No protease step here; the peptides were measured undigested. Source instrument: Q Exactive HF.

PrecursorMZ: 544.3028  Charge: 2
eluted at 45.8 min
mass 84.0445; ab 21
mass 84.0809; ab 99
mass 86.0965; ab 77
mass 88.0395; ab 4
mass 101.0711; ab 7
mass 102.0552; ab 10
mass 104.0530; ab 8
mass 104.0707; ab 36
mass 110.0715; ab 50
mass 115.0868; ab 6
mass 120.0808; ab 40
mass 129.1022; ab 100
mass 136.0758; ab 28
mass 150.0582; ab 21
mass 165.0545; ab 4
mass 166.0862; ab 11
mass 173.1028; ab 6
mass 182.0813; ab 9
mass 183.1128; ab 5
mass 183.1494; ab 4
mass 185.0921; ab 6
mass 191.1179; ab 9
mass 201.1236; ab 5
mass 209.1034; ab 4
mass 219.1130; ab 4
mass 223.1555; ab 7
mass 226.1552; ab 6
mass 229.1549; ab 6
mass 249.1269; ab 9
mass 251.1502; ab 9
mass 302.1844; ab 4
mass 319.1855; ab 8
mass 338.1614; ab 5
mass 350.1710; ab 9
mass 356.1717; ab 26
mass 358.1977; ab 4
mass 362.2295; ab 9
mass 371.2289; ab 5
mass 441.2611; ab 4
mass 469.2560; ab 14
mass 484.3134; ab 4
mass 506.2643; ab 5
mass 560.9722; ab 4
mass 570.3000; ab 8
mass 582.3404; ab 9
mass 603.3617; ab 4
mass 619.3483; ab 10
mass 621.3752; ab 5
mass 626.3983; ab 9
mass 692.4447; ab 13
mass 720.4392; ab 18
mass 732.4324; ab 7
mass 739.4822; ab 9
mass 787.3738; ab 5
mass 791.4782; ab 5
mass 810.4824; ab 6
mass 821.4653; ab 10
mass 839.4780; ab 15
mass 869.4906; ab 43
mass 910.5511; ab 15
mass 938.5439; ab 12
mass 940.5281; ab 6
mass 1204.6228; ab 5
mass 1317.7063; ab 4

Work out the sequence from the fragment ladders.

The precursor at m/z 544.3028, charge 2+, has a neutral mass of 1086.591 Da.

y ladder (C-terminus first), start = water + proton (19.018):
y1 150.0582: +131.0404 = M
y2 249.1269: +99.0687 = V
y4 506.2643: +257.1374 = a gap that fits E + K, or R + T (order open)
y5 619.3483: +113.0840 = L/I
y6 732.4324: +113.0841 = L/I
y7 869.4906: +137.0582 = H
y8 940.5281: +71.0375 = A
Delta (MH+ - last y): 147.07 = F

b-ion ladder, read starting at the N-terminus, from a single proton (1.007):
b2 219.1130: +218.1057 = a gap that fits A + F (order open)
b3 356.1717: +137.0587 = H
b4 469.2560: +113.0843 = L/I
b5 582.3404: +113.0844 = L/I
b7 839.4780: +257.1376 = a gap that fits E + K, or R + T (order open)
b8 938.5439: +99.0659 = V
Spacing between the final b ion and MH+ minus water: 131.04 = M

Putting the steps together: FAHLL[257.1376]VM. This is not a full sequence. Read L as L or I.

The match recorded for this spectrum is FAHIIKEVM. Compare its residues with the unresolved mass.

257.1376: KE, 257.138 by calculation
Calculated mass 1086.590 Da; observed 1086.591 Da.

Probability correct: 0.99
Annotated peaks: 150.0582 y1, 249.1269 y2, 506.2643 y4, 619.3483 y5, 732.4324 y6, 869.4906 y7, 940.5281 y8, 219.1130 b2, 356.1717 b3, 469.2560 b4, 582.3404 b5, 839.4780 b7, 938.5439 b8, 338.1614 b3-H2O, 821.4653 b7-H2O, 191.1179 a2, 441.2611 a4, 910.5511 a8, 209.1034 internal-AH, 223.1555 internal-HI-CO, 251.1502 internal-HI, 371.2289 internal-IKE, 484.3134 internal-IIKE, 84.0445 imm(E-H2O), 84.0809 imm(K-NH3), 86.0965 imm(L/I), 102.0552 imm(E), 104.0530 imm(M), 110.0715 imm(H), 120.0808 imm(F)